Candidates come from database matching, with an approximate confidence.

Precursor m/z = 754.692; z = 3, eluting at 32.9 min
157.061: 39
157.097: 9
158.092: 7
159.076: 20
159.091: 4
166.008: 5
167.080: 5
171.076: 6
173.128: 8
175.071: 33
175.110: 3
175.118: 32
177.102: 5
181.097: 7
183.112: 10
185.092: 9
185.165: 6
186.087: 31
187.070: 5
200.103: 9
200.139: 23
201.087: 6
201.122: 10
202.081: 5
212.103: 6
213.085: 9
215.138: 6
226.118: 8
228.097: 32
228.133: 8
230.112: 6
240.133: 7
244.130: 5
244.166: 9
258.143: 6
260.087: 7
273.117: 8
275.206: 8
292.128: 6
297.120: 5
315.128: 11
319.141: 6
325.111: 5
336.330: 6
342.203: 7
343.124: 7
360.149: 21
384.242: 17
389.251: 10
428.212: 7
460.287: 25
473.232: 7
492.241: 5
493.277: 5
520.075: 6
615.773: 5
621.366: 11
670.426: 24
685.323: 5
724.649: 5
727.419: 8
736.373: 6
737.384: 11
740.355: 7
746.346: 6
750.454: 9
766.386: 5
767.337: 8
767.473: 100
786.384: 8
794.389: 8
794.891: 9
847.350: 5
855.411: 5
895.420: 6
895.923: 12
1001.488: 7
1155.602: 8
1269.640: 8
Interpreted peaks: 275.206 [y2 +KK], 389.251 [y3 +N], 460.287 [y4 +A], 670.426 [y6 +PI], 767.473 [y7 +P], 384.242 [y7^2], 1269.640 [y12], 794.389 [y15^2 +GFN], 895.420 [y17^2 +SD], 175.071 [b2 +SS], 360.149 [b4 +AN], 473.232 [b5 +L], 750.454 [y7-NH3], 157.061 [b2-H2O], 228.097 [b3-H2O], 343.124 [b4-NH3], 158.092 [int AN-CO], 159.076 [int SA], 173.128 [int LS-CO], 183.112 [int LS-H2O], 186.087 [int AN], 200.139 [int NL-CO], 201.122 [int LS], 228.133 [int NL], 260.087 [int SDG], 273.117 [int SAN], 319.141 [int GFN], 493.277 [int PPIAN], 621.366 [int PPIANK], 794.891 [y15^2 13C], 895.923 [y17^2 13C]
Best match: SSANLSDGFNDGDNTPPIANKK (90%)
Modified residues: none
Chemical formula: C94H148N28O37
Matched intensity: 61%
Bonds covered: 10 of 21
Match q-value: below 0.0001
From protein: Uncharacterized protein (PHATRDRAFT_42650, B7FP22)
Protein positions: 240-261

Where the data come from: Sample: Phaeodactylum tricornutum. Sample details: material: cells. The digest was prepared with trypsin. These spectra were measured on Q Exactive Plus.